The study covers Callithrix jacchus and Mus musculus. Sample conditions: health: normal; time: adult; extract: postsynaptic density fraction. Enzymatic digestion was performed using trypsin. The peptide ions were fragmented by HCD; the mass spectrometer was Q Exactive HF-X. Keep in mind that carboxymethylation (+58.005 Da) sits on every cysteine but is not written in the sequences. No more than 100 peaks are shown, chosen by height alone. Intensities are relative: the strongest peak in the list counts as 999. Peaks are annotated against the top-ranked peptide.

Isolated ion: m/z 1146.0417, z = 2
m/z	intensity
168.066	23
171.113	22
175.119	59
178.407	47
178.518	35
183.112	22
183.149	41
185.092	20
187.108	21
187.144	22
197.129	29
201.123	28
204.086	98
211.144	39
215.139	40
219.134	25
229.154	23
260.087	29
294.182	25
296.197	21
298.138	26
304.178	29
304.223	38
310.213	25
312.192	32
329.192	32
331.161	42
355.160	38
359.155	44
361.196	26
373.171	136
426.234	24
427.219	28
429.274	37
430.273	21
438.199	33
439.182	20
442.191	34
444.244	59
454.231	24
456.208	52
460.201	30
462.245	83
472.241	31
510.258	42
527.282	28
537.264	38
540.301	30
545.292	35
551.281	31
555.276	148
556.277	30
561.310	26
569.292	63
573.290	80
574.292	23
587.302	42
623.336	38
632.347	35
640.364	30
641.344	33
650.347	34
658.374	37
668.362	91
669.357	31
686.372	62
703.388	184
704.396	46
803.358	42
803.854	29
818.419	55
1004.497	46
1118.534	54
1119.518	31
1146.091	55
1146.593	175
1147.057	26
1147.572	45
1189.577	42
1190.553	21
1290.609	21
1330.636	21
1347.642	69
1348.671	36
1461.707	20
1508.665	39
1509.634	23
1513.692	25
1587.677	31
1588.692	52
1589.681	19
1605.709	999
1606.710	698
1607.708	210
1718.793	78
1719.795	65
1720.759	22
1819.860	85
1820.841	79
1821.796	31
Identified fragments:
y1 +R 175.119
y2 +W 361.196
y3 +T 462.245
y4 +V 561.310
y5 +A 632.347
y6 +A 703.388
y7 +D 818.419
y8 +W 1004.497
y9 +N 1118.534
y10 +A 1189.577
y11 +T 1290.609
y12 +G 1347.642
y13 +C 1508.665
y14 +P 1605.709
y14^2+ 803.358
y15 +L 1718.793
y16 +T 1819.860
b2 +LG 171.113
b4 +SD 373.171
b5 +V 472.241
b6 +T 573.290
b7 +L 686.372
b15 1588.692
y12-NH3 1330.636
y14-H2O 1587.677
b4-H2O 355.160
b5-H2O 454.231
b6-H2O 555.276
b7-H2O 668.362
a5 444.244
a6 545.292
a7 658.374
internal-VT-H2O 183.112
internal-LP-CO 183.149
internal-TL-CO 187.144
internal-TL-H2O 197.129
internal-VT 201.123
internal-LP 211.144
internal-TL 215.139
internal-GSD 260.087
internal-TLP-H2O 294.182
internal-TLP 312.192
internal-GSDV 359.155
b6-H2O 13C 556.277
b6 13C 574.292
y6 13C 704.396
y14^2+ 13C 803.854
y14 13C 1606.710
y14 13C2 1607.708
y15 13C 1719.795
ID: LGSDVTLPCGTANWDAAVTWR
Certainty: high
Mods: only the fixed ones | Elemental formula: C100H151N27O33S | Calculated monoisotopic mass: 2290.0688 Da | Precursor mass error: +0.0 ppm | Intensity explained: 70% | Cleavages seen: 18 of 20 | From protein: Ciliary neurotrophic factor receptor subunit alpha (CNTFR, F6YQC8) | Location: 120-140 | Species: Callithrix jacchus | Neutral mass: 2290.069 Da